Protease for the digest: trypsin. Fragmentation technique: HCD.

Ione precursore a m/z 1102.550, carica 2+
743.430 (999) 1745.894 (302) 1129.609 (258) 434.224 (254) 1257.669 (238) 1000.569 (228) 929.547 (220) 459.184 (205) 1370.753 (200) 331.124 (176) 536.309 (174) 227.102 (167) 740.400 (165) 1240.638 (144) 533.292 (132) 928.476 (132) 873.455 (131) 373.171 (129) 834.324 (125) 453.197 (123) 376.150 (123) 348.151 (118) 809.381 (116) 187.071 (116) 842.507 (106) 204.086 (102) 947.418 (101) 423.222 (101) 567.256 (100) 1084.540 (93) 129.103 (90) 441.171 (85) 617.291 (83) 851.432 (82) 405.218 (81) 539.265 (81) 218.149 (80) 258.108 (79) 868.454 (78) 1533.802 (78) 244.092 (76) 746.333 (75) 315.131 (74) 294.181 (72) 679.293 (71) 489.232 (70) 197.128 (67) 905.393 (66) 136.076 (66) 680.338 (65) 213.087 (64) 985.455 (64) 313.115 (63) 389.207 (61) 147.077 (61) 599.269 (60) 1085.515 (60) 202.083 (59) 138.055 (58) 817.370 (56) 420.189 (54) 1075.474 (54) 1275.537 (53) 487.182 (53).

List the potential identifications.
SGGEQPDYLQEASVPIVSEAK - 90%

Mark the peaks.
743.43: y7
1745.89: y16
1129.61: y11
434.22: y4
1257.67: y12
1000.57: y10
459.18: b5
1370.75: y13
331.12: b4
1240.64: y12-NH3
533.29: y5
928.48: y17-H2O^2
873.46: y16^2
834.32: b8
376.15: PDY internal
187.07: GE internal
842.51: y8
947.42: b9
129.10: y1-H2O
441.17: b5-H2O
617.29: PDYLQ internal
218.15: y2
258.11: EQ internal
1533.80: y14
244.09: GGE internal
746.33: PDYLQE internal
315.13: GEQ internal
489.23: PDYL internal
197.13: VP internal
136.08: Y immonium
213.09: PD internal
313.12: b4-H2O
202.08: b3
1075.47: b10
1275.54: b12

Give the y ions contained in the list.
y2, y4, y5, y7, y8, y10, y11, y12, y13, y14 and y16.